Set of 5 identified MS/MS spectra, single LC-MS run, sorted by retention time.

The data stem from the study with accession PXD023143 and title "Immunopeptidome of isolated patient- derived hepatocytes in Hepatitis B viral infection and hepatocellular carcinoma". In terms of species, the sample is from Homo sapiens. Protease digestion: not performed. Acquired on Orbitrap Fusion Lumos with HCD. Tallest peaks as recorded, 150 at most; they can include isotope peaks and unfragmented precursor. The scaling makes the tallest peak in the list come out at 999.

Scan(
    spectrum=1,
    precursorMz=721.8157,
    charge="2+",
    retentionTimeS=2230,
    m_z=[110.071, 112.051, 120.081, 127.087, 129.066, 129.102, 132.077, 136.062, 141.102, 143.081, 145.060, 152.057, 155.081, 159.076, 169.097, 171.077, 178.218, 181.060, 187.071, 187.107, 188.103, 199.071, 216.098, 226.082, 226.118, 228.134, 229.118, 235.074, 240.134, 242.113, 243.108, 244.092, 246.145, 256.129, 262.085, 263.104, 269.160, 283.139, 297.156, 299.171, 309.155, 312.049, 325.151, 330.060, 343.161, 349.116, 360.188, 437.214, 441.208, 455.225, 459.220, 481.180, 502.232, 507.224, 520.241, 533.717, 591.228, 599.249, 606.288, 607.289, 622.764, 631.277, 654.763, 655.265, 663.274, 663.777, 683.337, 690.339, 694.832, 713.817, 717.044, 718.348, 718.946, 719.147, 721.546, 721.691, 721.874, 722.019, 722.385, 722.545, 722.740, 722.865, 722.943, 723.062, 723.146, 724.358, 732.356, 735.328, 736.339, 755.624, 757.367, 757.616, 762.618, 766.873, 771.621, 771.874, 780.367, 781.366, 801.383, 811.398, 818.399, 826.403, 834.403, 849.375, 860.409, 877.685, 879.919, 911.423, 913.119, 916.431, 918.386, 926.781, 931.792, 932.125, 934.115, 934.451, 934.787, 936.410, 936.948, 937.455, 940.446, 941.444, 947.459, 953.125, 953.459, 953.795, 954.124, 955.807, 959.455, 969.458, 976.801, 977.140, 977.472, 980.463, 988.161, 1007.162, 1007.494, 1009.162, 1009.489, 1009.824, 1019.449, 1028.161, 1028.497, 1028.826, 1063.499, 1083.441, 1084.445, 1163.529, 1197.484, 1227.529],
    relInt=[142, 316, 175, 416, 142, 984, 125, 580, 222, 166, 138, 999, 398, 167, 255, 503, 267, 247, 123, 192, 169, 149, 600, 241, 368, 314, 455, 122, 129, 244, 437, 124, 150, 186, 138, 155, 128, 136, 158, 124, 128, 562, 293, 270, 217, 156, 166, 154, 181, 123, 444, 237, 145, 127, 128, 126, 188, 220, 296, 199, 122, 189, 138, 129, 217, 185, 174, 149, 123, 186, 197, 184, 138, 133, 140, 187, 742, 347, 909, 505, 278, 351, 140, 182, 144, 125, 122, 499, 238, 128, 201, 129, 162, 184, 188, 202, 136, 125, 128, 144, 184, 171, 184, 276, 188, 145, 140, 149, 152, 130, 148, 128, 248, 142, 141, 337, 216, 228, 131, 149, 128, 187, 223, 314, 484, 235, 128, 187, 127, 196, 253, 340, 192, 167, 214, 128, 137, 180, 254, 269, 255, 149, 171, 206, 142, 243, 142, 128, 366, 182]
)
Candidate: SQKDFENSM[+15.9949]NQV (near certain, 99%)
Precursor mass error: +1.7 ppm
Explained intensity: 21%
Species: Homo sapiens
Fragment annotation:
immonium F: 120.081
a2: 188.103
b2-NH3: 199.071
b2: 216.098
y2-H2O: 228.134
y2-NH3: 229.118
y2: 246.145
y3-NH3: 343.161
internal NSM[+15.9949]: 349.116
y3: 360.188
b4-H2O: 441.208
b4: 459.220
y4: 507.224
internal KDFE: 520.241
b10++: 599.249
b5: 606.288
b5 isotope: 607.289
b11-NH3++: 654.763
b11-NH3++ isotope: 655.265
b11++: 663.274
b11++ isotope: 663.777
b6: 735.328
b7: 849.375
b8: 936.410
b9-CH4SO: 1019.449
b9: 1083.441
b9 isotope: 1084.445
y10-CH4SO: 1163.529
b10: 1197.484
y10: 1227.529

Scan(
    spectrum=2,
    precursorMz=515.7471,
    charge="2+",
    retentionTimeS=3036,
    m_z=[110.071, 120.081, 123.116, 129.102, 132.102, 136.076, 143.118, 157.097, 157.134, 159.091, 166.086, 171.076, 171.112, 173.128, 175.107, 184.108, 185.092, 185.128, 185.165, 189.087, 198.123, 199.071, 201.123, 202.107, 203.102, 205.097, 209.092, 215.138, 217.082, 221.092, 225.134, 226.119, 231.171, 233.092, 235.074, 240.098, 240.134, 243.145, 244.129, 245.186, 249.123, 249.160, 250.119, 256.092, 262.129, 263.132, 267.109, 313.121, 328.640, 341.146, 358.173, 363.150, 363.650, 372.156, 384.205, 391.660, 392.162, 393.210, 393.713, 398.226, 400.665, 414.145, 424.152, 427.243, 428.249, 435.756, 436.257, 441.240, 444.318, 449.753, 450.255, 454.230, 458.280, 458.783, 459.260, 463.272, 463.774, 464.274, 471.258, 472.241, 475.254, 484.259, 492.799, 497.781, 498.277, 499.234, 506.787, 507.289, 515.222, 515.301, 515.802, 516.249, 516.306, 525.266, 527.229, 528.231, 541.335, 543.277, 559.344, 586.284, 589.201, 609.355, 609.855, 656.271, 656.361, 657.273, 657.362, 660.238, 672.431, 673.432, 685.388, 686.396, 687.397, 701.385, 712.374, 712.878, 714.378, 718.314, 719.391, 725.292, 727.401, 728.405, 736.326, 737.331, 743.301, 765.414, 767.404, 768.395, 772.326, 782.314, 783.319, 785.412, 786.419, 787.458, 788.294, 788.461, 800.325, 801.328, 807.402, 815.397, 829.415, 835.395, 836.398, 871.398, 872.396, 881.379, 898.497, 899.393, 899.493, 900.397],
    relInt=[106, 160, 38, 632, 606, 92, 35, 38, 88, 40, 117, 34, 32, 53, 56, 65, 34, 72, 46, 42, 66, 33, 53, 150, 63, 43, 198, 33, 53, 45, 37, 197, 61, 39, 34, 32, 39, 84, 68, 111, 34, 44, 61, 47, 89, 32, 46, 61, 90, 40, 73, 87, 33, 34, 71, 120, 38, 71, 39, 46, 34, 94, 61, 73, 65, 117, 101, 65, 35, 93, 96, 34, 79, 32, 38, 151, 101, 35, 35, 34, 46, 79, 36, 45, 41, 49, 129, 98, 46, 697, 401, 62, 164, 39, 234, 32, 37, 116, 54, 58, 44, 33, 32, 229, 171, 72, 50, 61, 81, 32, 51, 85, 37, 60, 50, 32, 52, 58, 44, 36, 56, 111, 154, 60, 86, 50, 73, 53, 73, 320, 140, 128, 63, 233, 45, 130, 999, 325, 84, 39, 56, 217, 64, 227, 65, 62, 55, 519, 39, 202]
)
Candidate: HEM[+15.9949]IESGVI (near certain, 99%)
Precursor mass error: -0.4 ppm
Explained intensity: 39%
Species: Homo sapiens
Fragment annotation:
immonium H: 110.071
y1: 132.102
internal SGV-H2O: 226.119
y2: 231.171
internal SGV: 244.129
b2: 267.109
b5++: 328.640
b6-H2O++: 363.150
b6-H2O++ isotope: 363.650
b6++: 372.156
b7-H2O++: 391.660
b7-H2O++ isotope: 392.162
b7++: 400.665
b3: 414.145
a4: 499.234
b4: 527.229
b4 isotope: 528.231
b5: 656.271
b5 isotope: 657.273
b6-H2O: 725.292
b7-CH4SO: 736.326
b7-CH4SO isotope: 737.331
b6: 743.301
a7: 772.326
b7-H2O: 782.314
b7-H2O isotope: 783.319
b7: 800.325
b7 isotope: 801.328
b8-CH4SO: 835.395
b8-CH4SO isotope: 836.398
a8: 871.398
a8 isotope: 872.396
b8-H2O: 881.379
b8: 899.393
b8 isotope: 900.397

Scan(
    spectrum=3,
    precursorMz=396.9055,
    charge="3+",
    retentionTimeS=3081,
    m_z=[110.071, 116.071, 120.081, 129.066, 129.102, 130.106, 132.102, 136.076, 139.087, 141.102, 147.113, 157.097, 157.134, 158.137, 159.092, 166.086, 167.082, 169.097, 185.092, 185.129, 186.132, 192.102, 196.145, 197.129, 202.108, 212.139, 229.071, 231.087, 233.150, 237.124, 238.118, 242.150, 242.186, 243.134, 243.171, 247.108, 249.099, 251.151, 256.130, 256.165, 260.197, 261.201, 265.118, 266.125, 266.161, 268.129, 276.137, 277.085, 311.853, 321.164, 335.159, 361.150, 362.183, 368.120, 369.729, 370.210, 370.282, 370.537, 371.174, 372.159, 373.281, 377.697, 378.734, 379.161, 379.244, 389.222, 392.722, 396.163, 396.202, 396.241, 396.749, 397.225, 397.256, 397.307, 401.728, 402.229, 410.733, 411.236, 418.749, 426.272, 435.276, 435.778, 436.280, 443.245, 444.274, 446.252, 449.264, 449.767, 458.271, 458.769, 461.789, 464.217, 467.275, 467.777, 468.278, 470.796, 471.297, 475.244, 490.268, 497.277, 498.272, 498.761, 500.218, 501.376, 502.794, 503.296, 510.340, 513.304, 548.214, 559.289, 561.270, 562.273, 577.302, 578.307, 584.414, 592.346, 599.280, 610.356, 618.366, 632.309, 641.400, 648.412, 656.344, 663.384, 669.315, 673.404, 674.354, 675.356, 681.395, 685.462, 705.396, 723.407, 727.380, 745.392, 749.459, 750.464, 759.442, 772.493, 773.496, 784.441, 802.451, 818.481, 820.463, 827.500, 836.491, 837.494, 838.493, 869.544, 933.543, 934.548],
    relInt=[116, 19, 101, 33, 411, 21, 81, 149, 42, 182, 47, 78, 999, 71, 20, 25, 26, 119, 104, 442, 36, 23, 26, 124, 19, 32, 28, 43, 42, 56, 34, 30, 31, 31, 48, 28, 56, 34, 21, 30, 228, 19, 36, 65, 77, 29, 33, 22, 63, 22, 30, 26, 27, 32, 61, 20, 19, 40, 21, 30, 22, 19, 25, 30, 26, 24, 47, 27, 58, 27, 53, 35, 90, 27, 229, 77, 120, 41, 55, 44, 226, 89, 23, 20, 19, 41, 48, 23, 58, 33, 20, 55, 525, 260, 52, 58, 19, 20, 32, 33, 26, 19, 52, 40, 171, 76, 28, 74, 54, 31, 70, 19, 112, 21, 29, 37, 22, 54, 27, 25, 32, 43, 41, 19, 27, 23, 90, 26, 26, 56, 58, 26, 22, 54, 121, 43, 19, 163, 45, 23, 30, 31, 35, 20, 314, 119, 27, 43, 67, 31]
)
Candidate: ALAPSTM[+15.9949]KIKI (near certain, 99%)
Precursor mass error: -0.1 ppm
Explained intensity: 52%
Fragment annotation:
y1: 132.102
a2: 157.134
a2 isotope: 158.137
b2: 185.129
b2 isotope: 186.132
internal APS-H2O: 238.118
y2-H2O: 242.186
y2-NH3: 243.171
internal APS: 256.130
b3: 256.165
y2: 260.197
y2 isotope: 261.201
y8+++: 311.853
internal KIK: 370.282
y3: 373.281
internal M[+15.9949]KI: 389.222
y7++: 418.749
y8-CH4SO++: 435.276
y8-CH4SO++ isotope: 435.778
y8-CH4SO++ 2nd isotope: 436.280
y8-H2O++: 458.271
y8-H2O++ isotope: 458.769
internal STM[+15.9949]K: 464.217
y8++: 467.275
y8++ isotope: 467.777
y8++ 2nd isotope: 468.278
y9-CH4SO++: 470.796
y9-CH4SO++ isotope: 471.297
internal TM[+15.9949]KI: 490.268
y4: 501.376
y9++: 502.794
y9++ isotope: 503.296
internal PSTM[+15.9949]K: 561.270
internal PSTM[+15.9949]K isotope: 562.273
y5-CH4SO: 584.414
y5: 648.412
internal PSTM[+15.9949]KI: 674.354
internal PSTM[+15.9949]KI isotope: 675.356
y6-CH4SO: 685.462
y6: 749.459
y6 isotope: 750.464
y7-CH4SO: 772.493
y7-CH4SO isotope: 773.496
y7-H2O: 818.481
y7: 836.491
y7 isotope: 837.494
y7 2nd isotope: 838.493
y8-CH4SO: 869.544
y8: 933.543
y8 isotope: 934.548
Apparently also in the isolation window: QIM[+15.9949]EYIHKI, charge 3, m/z 397.55; its peaks: b2 242.150, y3 397.256, y4 510.340, y5 673.404, y6 802.451

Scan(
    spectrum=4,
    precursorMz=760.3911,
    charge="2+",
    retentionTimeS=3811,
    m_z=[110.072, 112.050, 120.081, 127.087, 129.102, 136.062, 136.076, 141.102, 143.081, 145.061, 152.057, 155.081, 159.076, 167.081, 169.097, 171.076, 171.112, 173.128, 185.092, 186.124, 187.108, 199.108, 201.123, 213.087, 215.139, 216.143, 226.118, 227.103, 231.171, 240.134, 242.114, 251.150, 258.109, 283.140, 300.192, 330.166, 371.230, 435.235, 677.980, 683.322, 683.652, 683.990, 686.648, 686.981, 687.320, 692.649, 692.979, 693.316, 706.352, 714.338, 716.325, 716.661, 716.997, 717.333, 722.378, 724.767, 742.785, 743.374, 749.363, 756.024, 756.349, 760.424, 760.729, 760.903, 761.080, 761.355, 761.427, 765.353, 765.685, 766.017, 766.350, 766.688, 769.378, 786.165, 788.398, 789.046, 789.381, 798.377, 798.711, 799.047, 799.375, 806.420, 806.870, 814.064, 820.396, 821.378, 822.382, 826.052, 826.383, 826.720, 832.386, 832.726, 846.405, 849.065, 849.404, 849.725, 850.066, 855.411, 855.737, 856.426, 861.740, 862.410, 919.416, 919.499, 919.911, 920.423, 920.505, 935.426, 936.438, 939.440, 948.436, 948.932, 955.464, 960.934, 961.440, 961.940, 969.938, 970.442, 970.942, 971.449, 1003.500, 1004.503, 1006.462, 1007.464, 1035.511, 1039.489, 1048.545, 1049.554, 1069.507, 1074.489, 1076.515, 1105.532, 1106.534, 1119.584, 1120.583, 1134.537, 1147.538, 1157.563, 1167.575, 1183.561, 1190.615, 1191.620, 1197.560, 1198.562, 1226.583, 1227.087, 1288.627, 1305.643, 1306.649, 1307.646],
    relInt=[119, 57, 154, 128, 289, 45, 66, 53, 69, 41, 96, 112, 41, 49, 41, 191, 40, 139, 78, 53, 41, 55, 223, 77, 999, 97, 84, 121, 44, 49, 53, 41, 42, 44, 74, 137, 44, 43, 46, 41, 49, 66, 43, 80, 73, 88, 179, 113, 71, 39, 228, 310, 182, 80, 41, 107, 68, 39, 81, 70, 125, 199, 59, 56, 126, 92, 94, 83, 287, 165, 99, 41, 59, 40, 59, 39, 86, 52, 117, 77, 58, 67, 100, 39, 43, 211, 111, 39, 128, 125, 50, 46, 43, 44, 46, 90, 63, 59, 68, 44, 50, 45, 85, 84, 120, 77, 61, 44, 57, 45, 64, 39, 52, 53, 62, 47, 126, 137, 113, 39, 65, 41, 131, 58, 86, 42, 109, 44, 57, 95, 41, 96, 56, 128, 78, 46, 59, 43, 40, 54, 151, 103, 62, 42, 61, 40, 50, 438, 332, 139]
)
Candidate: SLVANPSHLEAADPV (near certain, 99%)
Precursor mass error: -0.1 ppm
Explained intensity: 28%
Species: Homo sapiens
Fragment annotation:
immonium H: 110.072
a2: 173.128
b2: 201.123
y2: 215.139
y2 isotope: 216.143
internal AAD: 258.109
internal ANP: 283.140
b3: 300.192
y3: 330.166
b4: 371.230
internal PSHL: 435.235
b8-H2O: 788.398
b8: 806.420
b9: 919.499
b9 isotope: 920.505
y10: 1035.511
b10: 1048.545
b10 isotope: 1049.554
b11: 1119.584
b11 isotope: 1120.583
b12: 1190.615
b12 isotope: 1191.620
b13-NH3: 1288.627
b13: 1305.643
b13 isotope: 1306.649
b13 2nd isotope: 1307.646

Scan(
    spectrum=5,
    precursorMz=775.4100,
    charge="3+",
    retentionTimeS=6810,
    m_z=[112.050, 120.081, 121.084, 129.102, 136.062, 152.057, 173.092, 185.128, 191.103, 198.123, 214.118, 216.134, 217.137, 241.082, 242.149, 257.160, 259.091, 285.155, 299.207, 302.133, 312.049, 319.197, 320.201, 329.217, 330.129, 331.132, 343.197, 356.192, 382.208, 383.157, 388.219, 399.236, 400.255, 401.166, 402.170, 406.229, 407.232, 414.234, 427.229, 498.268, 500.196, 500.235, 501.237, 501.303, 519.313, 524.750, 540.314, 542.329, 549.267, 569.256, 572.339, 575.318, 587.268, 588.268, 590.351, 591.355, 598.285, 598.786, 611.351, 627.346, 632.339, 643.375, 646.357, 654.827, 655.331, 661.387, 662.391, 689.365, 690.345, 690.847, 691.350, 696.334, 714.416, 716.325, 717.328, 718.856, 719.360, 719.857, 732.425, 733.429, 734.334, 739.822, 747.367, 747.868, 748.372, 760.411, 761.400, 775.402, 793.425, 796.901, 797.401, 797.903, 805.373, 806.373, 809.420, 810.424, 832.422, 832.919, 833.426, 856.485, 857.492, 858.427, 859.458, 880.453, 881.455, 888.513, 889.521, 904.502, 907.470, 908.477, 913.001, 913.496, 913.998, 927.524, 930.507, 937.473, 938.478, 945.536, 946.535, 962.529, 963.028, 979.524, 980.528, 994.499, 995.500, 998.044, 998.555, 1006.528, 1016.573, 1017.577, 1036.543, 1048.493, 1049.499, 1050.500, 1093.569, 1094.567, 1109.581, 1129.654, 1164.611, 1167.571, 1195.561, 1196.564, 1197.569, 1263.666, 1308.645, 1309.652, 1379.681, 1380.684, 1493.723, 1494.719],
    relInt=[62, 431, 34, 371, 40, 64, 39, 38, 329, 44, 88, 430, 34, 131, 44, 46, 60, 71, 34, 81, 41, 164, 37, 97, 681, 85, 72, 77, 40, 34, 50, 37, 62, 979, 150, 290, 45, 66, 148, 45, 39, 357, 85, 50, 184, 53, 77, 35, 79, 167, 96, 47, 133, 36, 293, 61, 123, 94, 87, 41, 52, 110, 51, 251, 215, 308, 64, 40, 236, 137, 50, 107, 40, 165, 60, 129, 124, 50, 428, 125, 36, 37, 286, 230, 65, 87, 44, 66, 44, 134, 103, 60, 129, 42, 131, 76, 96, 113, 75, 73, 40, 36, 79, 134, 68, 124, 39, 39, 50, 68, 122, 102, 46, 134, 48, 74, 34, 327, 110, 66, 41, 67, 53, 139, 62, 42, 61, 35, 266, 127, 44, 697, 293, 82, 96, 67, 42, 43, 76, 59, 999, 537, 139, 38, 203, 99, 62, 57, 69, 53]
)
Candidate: [+42.0106]-TDAAVSFAKDFLAGGVAAAISKTA (near certain, 99%)
Precursor mass error: +0.9 ppm
Explained intensity: 81%
Species: Homo sapiens
Fragment annotation:
immonium F: 120.081
immonium F isotope: 121.084
y2-H2O: 173.092
internal LA: 185.128
y2: 191.103
internal SK-H2O: 198.123
internal GGV: 214.118
internal SK: 216.134
internal SK isotope: 217.137
b2-H2O: 241.082
internal AAV: 242.149
b2: 259.091
internal AGGV: 285.155
a3: 302.133
y3: 319.197
y3 isotope: 320.201
internal ISK: 329.217
b3: 330.129
b3 isotope: 331.132
internal AAIS: 343.197
b4-H2O: 383.157
y4-H2O: 388.219
internal AISK: 400.255
b4: 401.166
b4 isotope: 402.170
y4: 406.229
y4 isotope: 407.232
b5: 500.235
b5 isotope: 501.237
y5-H2O: 501.303
y5: 519.313
b10++: 524.750
b6-H2O: 569.256
y6-H2O: 572.339
b6: 587.268
b6 isotope: 588.268
y6: 590.351
y6 isotope: 591.355
b11++: 598.285
b11++ isotope: 598.786
y7-H2O: 643.375
b12++: 654.827
b12++ isotope: 655.331
y7: 661.387
y7 isotope: 662.391
b13++: 690.345
b13++ isotope: 690.847
b13++ 2nd isotope: 691.350
y8-H2O: 714.416
b7-H2O: 716.325
b7-H2O isotope: 717.328
b14++: 718.856
b14++ isotope: 719.360
b14++ 2nd isotope: 719.857
y8: 732.425
y8 isotope: 733.429
b7: 734.334
b15++: 747.367
b15++ isotope: 747.868
b15++ 2nd isotope: 748.372
b16++: 796.901
b16++ isotope: 797.401
b16++ 2nd isotope: 797.903
b8: 805.373
b8 isotope: 806.373
b17++: 832.422
b17++ isotope: 832.919
b17++ 2nd isotope: 833.426
y10: 888.513
y10 isotope: 889.521
y19++: 913.001
y19++ isotope: 913.496
y19++ 2nd isotope: 913.998
y11-H2O: 927.524
y11: 945.536
y11 isotope: 946.535
y20++: 962.529
y20++ isotope: 963.028
y21++: 998.044
y12-H2O: 998.555
y12: 1016.573
y12 isotope: 1017.577
b10: 1048.493
b10 isotope: 1049.499
b10 2nd isotope: 1050.500
b23-NH3++: 1109.581
y13: 1129.654
a11: 1167.571
b11: 1195.561
b11 isotope: 1196.564
b11 2nd isotope: 1197.569
b12: 1308.645
b12 isotope: 1309.652
b13: 1379.681
b13 isotope: 1380.684
b15: 1493.723
b15 isotope: 1494.719